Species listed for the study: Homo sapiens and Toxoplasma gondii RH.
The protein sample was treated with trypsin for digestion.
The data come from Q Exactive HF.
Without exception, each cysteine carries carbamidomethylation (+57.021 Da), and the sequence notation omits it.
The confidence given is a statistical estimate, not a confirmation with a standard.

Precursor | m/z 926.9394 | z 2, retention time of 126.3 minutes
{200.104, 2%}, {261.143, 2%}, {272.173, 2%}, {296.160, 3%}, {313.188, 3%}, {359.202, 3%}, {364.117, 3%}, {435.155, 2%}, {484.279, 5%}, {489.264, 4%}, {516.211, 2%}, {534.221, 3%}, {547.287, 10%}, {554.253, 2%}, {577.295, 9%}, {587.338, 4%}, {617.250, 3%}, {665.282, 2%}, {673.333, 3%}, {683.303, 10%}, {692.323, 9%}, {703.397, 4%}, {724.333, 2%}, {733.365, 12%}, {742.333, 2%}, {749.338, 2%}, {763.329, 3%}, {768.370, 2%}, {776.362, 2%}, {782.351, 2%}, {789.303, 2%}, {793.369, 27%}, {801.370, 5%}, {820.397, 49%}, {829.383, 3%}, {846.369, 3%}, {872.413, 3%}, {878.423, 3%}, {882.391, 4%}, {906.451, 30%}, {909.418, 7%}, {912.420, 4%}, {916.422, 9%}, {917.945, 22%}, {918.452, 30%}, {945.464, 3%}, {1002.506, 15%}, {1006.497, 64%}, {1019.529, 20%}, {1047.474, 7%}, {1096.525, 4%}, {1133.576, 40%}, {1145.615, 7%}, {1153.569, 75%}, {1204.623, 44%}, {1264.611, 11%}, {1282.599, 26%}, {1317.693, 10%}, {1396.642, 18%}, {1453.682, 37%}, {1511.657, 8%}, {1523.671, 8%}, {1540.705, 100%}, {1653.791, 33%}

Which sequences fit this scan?
QALSGNEFSVSWSTSPR (very likely)

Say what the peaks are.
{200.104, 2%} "b(2)", {261.143, 2%} "unknown", {272.173, 2%} "y(2)", {296.160, 3%} "b(3)-NH3", {313.188, 3%} "b(3)", {359.202, 3%} "y(3)", {364.117, 3%} "unknown", {435.155, 2%} "unknown", {484.279, 5%} "unknown", {489.264, 4%} "unknown", {516.211, 2%} "unknown", {534.221, 3%} "unknown", {547.287, 10%} "y(5)", {554.253, 2%} "b(6)-NH3", {577.295, 9%} "unknown", {587.338, 4%} "unknown", {617.250, 3%} "unknown", {665.282, 2%} "unknown", {673.333, 3%} "unknown", {683.303, 10%} "b(7)-NH3", {692.323, 9%} "unknown", {703.397, 4%} "unknown", {724.333, 2%} "unknown", {733.365, 12%} "y(6)", {742.333, 2%} "unknown", {749.338, 2%} "unknown", {763.329, 3%} "unknown", {768.370, 2%} "unknown", {776.362, 2%} "unknown", {782.351, 2%} "unknown", {789.303, 2%} "unknown", {793.369, 27%} "unknown", {801.370, 5%} "unknown", {820.397, 49%} "y(7)", {829.383, 3%} "b(8)-H2O", {846.369, 3%} "unknown", {872.413, 3%} "unknown", {878.423, 3%} "unknown", {882.391, 4%} "unknown", {906.451, 30%} "unknown", {909.418, 7%} "unknown", {912.420, 4%} "unknown", {916.422, 9%} "b(9)-H2O", {917.945, 22%} "p-H2O++", {918.452, 30%} "p-H2O++ 13C", {945.464, 3%} "unknown", {1002.506, 15%} "unknown", {1006.497, 64%} "y(9)", {1019.529, 20%} "unknown", {1047.474, 7%} "unknown", {1096.525, 4%} "unknown", {1133.576, 40%} "unknown", {1145.615, 7%} "unknown", {1153.569, 75%} "y(10)", {1204.623, 44%} "unknown", {1264.611, 11%} "y(11)-H2O", {1282.599, 26%} "y(11)", {1317.693, 10%} "unknown", {1396.642, 18%} "y(12)", {1453.682, 37%} "y(13)", {1511.657, 8%} "unknown", {1523.671, 8%} "y(14)-NH3", {1540.705, 100%} "y(14)", {1653.791, 33%} "y(15)"

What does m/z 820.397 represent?
That's y(7) at m/z 820.397, in other words the last 7 residues (SWSTSPR), charge 1+.

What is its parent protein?
protein disulfide-isomerase (BN1205_035910, A0A0F7UTV2, Toxoplasma gondii), residues 110 to 126 (not unique: other genes encoding it, 1).